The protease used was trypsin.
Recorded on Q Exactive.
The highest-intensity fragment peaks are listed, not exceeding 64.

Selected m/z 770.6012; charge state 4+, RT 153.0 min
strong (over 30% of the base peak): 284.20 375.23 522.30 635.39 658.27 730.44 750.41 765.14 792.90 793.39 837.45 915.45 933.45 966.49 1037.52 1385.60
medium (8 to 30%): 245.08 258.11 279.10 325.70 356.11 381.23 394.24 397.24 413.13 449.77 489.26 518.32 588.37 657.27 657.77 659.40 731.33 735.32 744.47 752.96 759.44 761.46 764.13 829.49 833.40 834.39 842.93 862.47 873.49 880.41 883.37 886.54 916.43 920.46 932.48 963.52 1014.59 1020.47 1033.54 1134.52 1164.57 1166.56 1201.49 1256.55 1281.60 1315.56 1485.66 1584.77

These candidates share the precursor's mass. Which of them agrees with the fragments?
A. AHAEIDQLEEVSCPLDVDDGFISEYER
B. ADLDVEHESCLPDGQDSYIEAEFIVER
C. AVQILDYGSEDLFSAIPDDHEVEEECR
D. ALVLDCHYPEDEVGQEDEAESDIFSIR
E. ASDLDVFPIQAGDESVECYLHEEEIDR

Candidate D: ALVLDCHYPEDEVGQEDEAESDIFSIR.

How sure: very high
Fragment ions: [(375.23, "y3"), (522.30, "y4"), (635.39, "y5"), (750.41, "y6"), (837.45, "y7"), (966.49, "y8"), (1037.52, "y9"), (1166.56, "y10"), (1281.60, "y11"), (284.20, "b3"), (915.45, "b8"), (1256.55, "b11"), (1385.60, "b12")]